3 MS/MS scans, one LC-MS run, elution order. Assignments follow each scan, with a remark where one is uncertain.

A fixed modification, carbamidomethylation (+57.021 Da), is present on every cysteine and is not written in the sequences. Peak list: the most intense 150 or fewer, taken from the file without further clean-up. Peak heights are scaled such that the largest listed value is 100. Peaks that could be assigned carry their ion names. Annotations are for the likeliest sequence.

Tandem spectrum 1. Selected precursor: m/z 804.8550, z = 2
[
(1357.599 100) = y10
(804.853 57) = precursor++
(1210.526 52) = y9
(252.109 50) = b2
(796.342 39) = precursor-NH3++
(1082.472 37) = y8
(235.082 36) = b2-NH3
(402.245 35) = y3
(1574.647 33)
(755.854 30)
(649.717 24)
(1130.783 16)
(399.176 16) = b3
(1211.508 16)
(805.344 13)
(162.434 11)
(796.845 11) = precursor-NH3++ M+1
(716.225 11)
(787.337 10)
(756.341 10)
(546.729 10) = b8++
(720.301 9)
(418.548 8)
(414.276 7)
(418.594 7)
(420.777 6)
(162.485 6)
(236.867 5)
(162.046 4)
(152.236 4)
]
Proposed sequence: NHFQCQYNN[Deamidated]NIR
Reliability: 65%
Alternatives: NHFQCQYN[Deamidated]NNIR - 10%
The site of the modification is ambiguous.

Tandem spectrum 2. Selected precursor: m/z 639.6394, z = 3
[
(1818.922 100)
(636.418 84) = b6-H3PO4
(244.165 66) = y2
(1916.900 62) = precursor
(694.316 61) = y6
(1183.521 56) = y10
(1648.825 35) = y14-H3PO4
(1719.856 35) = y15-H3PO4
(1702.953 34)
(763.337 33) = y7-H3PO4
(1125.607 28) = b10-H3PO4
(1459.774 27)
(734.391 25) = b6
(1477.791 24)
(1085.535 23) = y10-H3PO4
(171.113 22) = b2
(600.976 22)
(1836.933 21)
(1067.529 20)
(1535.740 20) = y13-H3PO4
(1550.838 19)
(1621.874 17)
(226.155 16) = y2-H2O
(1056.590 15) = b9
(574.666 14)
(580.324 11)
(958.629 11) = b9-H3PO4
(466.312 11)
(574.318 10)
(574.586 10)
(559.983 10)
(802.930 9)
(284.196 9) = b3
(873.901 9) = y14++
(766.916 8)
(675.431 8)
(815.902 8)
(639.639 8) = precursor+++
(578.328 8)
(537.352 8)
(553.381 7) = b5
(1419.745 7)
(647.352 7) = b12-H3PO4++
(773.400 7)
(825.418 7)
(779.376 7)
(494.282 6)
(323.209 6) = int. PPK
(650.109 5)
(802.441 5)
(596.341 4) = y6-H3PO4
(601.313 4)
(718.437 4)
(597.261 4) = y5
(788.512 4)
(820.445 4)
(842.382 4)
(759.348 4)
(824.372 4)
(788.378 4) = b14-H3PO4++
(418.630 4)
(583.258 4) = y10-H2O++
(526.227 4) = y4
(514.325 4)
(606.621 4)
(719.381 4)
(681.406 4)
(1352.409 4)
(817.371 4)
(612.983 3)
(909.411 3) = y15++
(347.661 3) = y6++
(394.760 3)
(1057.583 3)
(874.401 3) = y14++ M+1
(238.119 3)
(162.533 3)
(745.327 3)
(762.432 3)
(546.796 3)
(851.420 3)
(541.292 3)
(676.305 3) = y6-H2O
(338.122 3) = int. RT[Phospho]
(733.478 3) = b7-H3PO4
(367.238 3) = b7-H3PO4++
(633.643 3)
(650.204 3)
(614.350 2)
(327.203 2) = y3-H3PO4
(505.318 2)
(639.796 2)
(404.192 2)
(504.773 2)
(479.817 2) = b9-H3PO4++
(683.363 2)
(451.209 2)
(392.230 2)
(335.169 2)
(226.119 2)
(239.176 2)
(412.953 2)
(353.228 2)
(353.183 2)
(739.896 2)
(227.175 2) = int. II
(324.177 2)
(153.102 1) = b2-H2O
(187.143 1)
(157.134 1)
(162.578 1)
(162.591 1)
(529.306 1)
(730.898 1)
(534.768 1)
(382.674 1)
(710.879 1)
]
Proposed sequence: VAIIRT[Phospho]PPKS[Phospho]PATT[Phospho]PK
Reliability: 90%
Alternatives: VAIIRT[Phospho]PPKS[Phospho]PAT[Phospho]TPK - 5%
The site of the modification is ambiguous.
Chemical formula: C76H136N21O30P3

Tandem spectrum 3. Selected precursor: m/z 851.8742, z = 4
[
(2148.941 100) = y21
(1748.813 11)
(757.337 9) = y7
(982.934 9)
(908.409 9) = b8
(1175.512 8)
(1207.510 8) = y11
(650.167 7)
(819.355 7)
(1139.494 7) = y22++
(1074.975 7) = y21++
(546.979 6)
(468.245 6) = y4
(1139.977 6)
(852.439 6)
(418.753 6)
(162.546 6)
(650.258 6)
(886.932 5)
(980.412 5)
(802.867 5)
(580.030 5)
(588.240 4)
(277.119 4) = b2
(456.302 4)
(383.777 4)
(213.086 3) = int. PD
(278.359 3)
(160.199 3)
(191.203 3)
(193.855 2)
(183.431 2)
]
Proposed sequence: FEKPDFSGM[Oxidation]AEGGALQSGHYATDSFSSDYSAK as its M+1 isotope
Reliability: 60%
Alternatives: none found

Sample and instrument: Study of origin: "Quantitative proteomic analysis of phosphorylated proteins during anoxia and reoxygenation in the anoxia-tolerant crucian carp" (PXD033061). The specimen is from Carassius carassius. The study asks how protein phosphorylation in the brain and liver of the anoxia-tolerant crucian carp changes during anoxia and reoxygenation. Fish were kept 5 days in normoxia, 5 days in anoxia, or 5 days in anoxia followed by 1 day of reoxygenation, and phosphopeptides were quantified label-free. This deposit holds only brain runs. The sample was digested using trypsin. Instrument of acquisition: Q Exactive.